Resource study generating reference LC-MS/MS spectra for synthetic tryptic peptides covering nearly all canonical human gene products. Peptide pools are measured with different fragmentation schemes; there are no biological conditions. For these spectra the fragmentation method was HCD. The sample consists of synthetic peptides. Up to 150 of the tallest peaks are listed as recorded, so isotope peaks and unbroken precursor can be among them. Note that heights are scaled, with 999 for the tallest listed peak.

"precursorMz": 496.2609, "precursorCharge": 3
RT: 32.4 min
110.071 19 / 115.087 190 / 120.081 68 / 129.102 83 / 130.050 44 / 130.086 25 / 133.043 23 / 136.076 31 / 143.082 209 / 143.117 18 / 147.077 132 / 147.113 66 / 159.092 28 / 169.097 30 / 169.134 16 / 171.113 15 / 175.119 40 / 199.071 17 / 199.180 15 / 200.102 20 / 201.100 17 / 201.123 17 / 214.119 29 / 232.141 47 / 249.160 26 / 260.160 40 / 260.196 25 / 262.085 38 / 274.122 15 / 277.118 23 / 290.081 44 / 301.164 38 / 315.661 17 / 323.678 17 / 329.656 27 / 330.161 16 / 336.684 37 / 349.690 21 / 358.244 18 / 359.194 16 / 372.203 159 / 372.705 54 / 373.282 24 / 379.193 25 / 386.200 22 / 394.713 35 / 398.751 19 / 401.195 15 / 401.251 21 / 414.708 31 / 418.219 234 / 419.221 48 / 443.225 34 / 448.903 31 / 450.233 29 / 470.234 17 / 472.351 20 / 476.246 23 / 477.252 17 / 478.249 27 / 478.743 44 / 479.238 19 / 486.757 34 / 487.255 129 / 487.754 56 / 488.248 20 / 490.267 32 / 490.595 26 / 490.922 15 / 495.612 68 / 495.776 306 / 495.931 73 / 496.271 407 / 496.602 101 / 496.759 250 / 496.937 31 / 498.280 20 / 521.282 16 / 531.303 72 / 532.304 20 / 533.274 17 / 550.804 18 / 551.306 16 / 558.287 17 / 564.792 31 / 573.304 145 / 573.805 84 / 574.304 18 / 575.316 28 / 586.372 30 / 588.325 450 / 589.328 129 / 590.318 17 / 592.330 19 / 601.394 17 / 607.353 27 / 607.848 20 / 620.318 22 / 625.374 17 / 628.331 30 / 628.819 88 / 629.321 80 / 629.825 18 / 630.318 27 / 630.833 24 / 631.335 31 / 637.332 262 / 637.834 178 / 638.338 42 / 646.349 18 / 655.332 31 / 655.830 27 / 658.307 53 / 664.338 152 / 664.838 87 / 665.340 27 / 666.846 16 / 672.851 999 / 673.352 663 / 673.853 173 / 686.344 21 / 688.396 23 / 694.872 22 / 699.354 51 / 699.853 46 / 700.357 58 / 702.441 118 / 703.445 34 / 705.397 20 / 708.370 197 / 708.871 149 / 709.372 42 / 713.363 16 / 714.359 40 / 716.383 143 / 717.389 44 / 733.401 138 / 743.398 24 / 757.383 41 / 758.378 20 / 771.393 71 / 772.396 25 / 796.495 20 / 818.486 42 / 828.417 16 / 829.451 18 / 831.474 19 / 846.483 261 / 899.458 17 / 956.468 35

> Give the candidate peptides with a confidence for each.
- AAAQRC[Carbamidomethyl]LQGLWGR (confidence 99%)

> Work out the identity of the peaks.
175.12 y1
232.14 y2
418.22 y3
531.30 y4
588.33 y5
716.38 y6
573.30 y9^2
637.33 y10^2
672.85 y11^2
448.90 y11^3
708.37 y12^2
143.08 b2
214.12 b3
498.28 b5
658.31 b6
329.66 b6^2
771.39 b7
386.20 b7^2
899.46 b8
450.23 b8^2
956.47 b9
478.74 b9^2
401.20 y3-NH3
201.10 y3-NH3^2
699.35 y6-NH3
564.79 y9-NH3^2
628.82 y10-NH3^2
664.34 y11-NH3^2
115.09 a2
630.32 a6
743.40 a7
143.12 internal-GL-CO
171.11 internal-GL
200.10 internal-AQ
274.12 internal-C[Carbamidomethyl]L
133.04 imm C(cam)
159.09 imm W
330.16 b6^2 isotope
419.22 y3 isotope
532.30 y4 isotope
573.81 y9^2 isotope
574.30 y9^2 2nd isotope
589.33 y5 isotope
629.32 y10-NH3^2 isotope
629.83 y10-NH3^2 2nd isotope
637.83 y10^2 isotope
638.34 y10^2 2nd isotope
664.84 y11-NH3^2 isotope
665.34 y11-NH3^2 2nd isotope
673.35 y11^2 isotope
673.85 y11^2 2nd isotope
708.87 y12^2 isotope
709.37 y12^2 2nd isotope
717.39 y6 isotope
772.40 b7 isotope